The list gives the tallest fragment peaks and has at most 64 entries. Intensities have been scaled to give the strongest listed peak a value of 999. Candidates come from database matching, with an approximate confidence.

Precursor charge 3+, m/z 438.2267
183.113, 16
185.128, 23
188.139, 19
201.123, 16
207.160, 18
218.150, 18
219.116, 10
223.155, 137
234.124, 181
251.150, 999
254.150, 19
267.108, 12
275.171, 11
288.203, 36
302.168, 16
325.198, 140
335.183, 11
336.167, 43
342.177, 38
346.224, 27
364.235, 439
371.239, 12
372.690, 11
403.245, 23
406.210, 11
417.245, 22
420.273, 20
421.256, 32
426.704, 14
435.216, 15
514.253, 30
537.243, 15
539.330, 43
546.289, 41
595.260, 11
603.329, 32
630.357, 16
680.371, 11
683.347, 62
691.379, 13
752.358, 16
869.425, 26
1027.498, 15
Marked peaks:
218.150  y_2
275.171  y_3
417.245  y_5
546.289  y_6
683.347  y_7
342.177  y_7++
869.425  y_8
435.216  y_8++
1027.498  y_10
514.253  y_10++
201.123  y_2-NH3
426.704  y_8-NH3++
Shortlist:
1) TALSAWHEAAGAK | 90%
Modified residues: none | Chemical formula: C58H89N17O18 | Precursor error: +0.9 ppm | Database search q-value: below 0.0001 | Organism: Chlorobaculum tepidum | Observed mass: 1311.658 Da

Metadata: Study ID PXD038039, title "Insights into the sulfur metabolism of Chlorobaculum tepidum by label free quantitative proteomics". The sample was taken from Chlorobaculum tepidum TLS. Recorded for this sample: material: whole cell lysate; time: 20 hours post incubation. The protease used was trypsin. Dissociation method: HCD.